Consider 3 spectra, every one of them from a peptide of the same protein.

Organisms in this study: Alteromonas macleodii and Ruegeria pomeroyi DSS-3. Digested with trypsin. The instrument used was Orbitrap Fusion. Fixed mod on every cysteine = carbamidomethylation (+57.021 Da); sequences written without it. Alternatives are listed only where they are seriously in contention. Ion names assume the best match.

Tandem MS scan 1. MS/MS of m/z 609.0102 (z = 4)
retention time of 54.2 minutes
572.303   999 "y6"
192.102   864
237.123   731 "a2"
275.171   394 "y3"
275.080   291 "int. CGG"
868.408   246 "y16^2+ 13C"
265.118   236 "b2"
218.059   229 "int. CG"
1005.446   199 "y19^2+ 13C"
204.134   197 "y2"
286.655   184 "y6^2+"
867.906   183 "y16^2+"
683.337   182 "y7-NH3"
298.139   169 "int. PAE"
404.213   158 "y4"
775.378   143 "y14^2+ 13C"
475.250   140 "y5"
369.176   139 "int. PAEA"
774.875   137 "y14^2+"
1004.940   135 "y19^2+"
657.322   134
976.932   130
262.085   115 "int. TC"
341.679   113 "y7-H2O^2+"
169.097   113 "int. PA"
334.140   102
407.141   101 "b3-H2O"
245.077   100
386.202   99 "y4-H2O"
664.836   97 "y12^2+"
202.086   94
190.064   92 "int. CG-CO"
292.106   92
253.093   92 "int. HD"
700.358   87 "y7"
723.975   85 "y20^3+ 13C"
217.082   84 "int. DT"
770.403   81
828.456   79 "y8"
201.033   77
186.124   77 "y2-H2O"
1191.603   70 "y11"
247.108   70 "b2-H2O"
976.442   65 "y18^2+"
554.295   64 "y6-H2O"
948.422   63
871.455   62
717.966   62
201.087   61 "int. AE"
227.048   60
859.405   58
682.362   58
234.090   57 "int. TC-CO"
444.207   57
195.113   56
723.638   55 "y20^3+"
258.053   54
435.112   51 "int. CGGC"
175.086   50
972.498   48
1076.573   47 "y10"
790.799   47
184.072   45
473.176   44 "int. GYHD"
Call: YTCGGCGEGYHDTFKQPAEAGK
Reliability: firm

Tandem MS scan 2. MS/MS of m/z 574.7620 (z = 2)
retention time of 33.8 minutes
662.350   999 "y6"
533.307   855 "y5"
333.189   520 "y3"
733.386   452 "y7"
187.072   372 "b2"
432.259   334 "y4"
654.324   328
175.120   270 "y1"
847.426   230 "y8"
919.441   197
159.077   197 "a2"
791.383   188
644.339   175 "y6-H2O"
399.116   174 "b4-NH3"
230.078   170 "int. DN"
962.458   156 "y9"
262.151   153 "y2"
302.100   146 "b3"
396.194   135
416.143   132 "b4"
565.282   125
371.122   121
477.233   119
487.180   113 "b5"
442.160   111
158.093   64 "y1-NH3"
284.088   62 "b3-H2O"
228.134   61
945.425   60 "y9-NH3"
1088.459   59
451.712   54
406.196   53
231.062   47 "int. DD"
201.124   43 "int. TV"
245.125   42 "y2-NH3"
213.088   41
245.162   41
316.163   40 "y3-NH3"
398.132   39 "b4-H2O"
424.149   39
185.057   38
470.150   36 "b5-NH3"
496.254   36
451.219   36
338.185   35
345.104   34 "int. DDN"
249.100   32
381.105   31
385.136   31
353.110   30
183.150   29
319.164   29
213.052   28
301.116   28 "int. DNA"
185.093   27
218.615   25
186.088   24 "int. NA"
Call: ADDNAETVASR
Reliability: firm
Further peaks fit a co-eluting peptide: GGLQHGTGTYR, 2+, precursor 573.79. Ions: b3 228.134, y2 338.185, y4 496.254, y6 654.324, y7 791.383, y8 919.441

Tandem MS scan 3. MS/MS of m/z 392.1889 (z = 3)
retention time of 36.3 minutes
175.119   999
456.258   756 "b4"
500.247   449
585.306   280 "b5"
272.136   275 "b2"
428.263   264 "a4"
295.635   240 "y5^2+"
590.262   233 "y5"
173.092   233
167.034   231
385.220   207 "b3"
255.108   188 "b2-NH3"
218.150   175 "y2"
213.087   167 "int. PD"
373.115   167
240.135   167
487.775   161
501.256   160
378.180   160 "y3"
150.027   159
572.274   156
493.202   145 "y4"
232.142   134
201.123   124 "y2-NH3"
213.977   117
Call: DRLAEPDCAK
Reliability: firm

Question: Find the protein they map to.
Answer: Adenylate kinase (adk-2, Q5LSF6, Ruegeria pomeroyi).

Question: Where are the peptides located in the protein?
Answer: DRLAEPDCAK (79-88), YTCGGCGEGYHDTFKQPAEAGK (137-158), ADDNAETVASR (171-181).

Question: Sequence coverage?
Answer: Coverage 19% (43/227 residues).